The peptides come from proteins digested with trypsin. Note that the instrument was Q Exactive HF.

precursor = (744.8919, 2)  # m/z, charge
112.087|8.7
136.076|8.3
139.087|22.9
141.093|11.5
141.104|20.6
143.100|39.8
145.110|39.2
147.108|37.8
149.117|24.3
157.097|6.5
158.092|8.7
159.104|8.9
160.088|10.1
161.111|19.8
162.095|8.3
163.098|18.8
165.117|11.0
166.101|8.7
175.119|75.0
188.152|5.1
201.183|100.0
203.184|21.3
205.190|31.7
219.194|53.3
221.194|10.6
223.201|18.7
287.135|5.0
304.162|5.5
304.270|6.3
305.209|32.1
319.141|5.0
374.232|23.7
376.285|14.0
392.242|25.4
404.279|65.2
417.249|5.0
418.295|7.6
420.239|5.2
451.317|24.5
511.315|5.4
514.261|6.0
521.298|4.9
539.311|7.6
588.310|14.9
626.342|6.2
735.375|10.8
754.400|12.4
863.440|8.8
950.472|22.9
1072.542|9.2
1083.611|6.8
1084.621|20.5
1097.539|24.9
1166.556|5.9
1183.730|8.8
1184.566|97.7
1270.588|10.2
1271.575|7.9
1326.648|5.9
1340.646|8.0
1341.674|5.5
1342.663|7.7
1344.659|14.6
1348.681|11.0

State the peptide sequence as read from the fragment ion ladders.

Charge 2+ and m/z 744.8919 put the neutral mass of the precursor at 1487.769 Da.

Stepping through the y ions from the C-terminus, beginning from water plus a proton (19.018):
y1 175.119: +156.101 = R
y2 304.162: +129.043 = E
y3 417.249: +113.087 = L/I
y5 588.310: +171.061 = perhaps G + N (order unknown)
y6 735.375: +147.065 = F
y7 863.440: +128.065 = Q
y8 950.472: +87.032 = S
y9 1097.539: +147.067 = F
Mass difference, last y ion to MH+: 391.24 = S with the terminal +304.21

Beginning at a proton (1.007), read the b ions from the N-terminus:
b1 392.242: +391.235 = S with the terminal +304.21
b2 539.311: +147.069 = F
b3 626.342: +87.031 = S
b4 754.400: +128.058 = Q
b? 1072.542: +318.142 = a stretch that the mass alone does not identify
From the last b ion to the whole peptide (MH+, less water): 398.22 = a stretch that the mass alone does not identify

The steps fix [iTRAQ8plex]-SFSQF<gap 171.061>LER, where a mass stands for residues that they leave open. Read L as L or I.

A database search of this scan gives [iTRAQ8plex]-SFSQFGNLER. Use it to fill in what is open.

GN weighs 171.064, for the gap of 171.061.
The peptide's calculated mass is 1487.768 Da.

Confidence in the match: 99%
Ion assignments:
175.119 → y1
392.242 → b1
1097.539 → y9
950.472 → y8
588.310 → y5
754.400 → b4
735.375 → y6
1072.542 → b7
863.440 → y7
158.092 → y1-NH3
112.087 → immonium R-NH3
539.311 → b2
626.342 → b3
514.261 → y4-NH3
304.162 → y2
511.315 → a2
287.135 → y2-NH3
417.249 → y3
319.141 → internal FGN
521.298 → b2-H2O